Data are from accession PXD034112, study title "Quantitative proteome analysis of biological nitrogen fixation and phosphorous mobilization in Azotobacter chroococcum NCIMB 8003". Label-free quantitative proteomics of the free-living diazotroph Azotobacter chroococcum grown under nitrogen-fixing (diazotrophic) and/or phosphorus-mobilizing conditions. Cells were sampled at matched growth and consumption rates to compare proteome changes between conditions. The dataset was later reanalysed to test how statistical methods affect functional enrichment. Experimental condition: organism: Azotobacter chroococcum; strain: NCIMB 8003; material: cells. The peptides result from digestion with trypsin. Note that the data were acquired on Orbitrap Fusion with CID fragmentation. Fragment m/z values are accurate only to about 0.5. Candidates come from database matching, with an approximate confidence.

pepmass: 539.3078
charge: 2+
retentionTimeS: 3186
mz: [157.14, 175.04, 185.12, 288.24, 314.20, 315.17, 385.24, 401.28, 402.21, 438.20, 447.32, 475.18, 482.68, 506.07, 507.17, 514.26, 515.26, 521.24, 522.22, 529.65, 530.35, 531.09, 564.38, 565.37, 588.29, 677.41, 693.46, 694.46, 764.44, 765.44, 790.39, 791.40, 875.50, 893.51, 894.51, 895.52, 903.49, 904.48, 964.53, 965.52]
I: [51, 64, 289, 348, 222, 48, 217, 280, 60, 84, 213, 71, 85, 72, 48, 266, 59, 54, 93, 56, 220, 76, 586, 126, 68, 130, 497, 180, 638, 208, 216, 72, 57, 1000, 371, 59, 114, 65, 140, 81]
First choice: LAEAEYLLR
Confidence: 99%
Elemental formula: C49H80N12O15
Precursor mass error: +13.4 ppm
Matched intensity: 89%
Residues whose order the peaks leave open: none
Assigned peaks: {"175.04": "y1", "185.12": "b2", "288.24": "y2", "314.20": "b3", "385.24": "b4", "401.28": "y3", "402.21": "y3 13C", "447.32": "y7++", "482.68": "y8++", "514.26": "b5", "515.26": "b5 13C", "530.35": "precursor-H2O++", "564.38": "y4", "565.37": "y4 13C", "677.41": "b6", "693.46": "y5", "694.46": "y5 13C", "764.44": "y6", "765.44": "y6 13C", "790.39": "b7", "791.40": "b7 13C", "893.51": "y7", "894.51": "y7 13C", "903.49": "b8", "904.48": "b8 13C", "964.53": "y8", "965.52": "y8 13C"}